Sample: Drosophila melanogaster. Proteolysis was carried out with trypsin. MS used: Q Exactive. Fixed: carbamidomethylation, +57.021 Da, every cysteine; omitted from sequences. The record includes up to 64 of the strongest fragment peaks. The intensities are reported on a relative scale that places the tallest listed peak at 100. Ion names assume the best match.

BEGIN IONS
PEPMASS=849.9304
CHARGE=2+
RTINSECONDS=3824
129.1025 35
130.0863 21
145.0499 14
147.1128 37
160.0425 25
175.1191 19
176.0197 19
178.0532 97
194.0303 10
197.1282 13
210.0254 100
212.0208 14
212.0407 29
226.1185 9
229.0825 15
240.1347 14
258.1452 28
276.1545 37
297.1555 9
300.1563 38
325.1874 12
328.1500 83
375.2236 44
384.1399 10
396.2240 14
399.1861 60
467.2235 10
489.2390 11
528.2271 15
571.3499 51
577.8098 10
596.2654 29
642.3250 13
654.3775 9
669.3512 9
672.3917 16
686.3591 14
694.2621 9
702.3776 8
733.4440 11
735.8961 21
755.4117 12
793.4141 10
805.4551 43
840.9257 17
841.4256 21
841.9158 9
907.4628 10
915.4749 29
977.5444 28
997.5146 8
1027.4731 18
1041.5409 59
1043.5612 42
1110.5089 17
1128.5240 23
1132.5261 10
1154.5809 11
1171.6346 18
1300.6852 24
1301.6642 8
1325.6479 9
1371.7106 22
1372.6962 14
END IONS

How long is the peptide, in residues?
It has 15 residues.

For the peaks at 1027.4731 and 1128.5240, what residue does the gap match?
That is a gap of 101.0509, so it matches threonine (T) (residue mass 101.0477).

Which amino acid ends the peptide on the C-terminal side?
Lysine (K).

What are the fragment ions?
129.1025 [y(1)-H2O] | 130.0863 [y(1)-NH3] | 147.1128 [y(1)] | 197.1282 [internal PV] | 229.0825 [b(2)] | 258.1452 [y(2)-H2O] | 276.1545 [y(2)] | 300.1563 [a(3)] | 328.1500 [b(3)] | 375.2236 [y(3)] | 399.1861 [b(4)] | 528.2271 [b(5)] | 571.3499 [y(5)] | 577.8098 [y(10)-NH3++] | 642.3250 [y(11)-NH3++] | 654.3775 [y(6)-H2O] | 672.3917 [y(6)] | 686.3591 [y(12)++] | 735.8961 [y(13)++] | 793.4141 [y(14)++] | 840.9257 [p-H2O++] | 841.4256 [p-NH3++] | 915.4749 [y(8)] | 1027.4731 [b(9)] | 1043.5612 [y(9)] | 1110.5089 [b(10)-H2O] | 1128.5240 [b(10)] | 1171.6346 [y(10)] | 1300.6852 [y(11)] | 1371.7106 [y(12)]

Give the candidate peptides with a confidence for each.
[Acetyl]-ADVAEQKNETPVVEK
Confidence: near certain, 99%

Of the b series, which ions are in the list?
b2, b3, b4, b5, b9 and b10.